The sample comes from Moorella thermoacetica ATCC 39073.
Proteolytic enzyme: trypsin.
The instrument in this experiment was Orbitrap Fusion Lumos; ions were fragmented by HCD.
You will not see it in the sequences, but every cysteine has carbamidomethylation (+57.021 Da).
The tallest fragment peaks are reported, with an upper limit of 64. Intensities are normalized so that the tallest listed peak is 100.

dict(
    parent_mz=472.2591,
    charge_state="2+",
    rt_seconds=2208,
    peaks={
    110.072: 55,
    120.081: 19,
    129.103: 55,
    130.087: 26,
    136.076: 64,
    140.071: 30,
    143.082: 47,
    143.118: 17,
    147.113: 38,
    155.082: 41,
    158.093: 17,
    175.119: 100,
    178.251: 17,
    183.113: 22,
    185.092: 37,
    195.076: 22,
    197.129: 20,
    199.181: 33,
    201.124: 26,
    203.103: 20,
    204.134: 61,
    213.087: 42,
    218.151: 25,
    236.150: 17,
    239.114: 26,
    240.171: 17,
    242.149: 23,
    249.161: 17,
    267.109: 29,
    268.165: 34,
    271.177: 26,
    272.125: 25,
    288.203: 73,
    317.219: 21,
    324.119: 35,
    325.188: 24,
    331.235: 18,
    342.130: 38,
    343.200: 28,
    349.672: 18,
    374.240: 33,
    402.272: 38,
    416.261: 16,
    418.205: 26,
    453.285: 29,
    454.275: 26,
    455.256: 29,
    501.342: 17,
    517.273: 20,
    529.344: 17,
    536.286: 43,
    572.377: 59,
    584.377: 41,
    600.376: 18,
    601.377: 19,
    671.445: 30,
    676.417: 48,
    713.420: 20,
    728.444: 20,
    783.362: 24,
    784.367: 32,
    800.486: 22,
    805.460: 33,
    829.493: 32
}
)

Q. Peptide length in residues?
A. 9 residues.

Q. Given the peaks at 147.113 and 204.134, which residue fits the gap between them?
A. Delta = 57.021; match: glycine (G) (residue mass 57.021).

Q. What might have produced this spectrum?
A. ETELPGIGK
Confidence: confident, 99%
Other contenders: none close

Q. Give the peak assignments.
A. {"y1-H2O": 129.103, "y1-NH3": 130.087, "y1": 147.113, "a2": 203.103, "y2": 204.134, "b2-H2O": 213.087, "y5(2+)": 236.150, "y3": 317.219, "b3-H2O": 342.130, "y4": 374.240, "y6": 584.377, "y7": 713.420}
Probable second peptide in the scan: AAEVAVALAK (2+), giving b2 143.082, y2 218.151, b3 272.125, y3 331.235, y4 402.272, y5 501.342, y6 572.377, y7 671.445, y8 800.486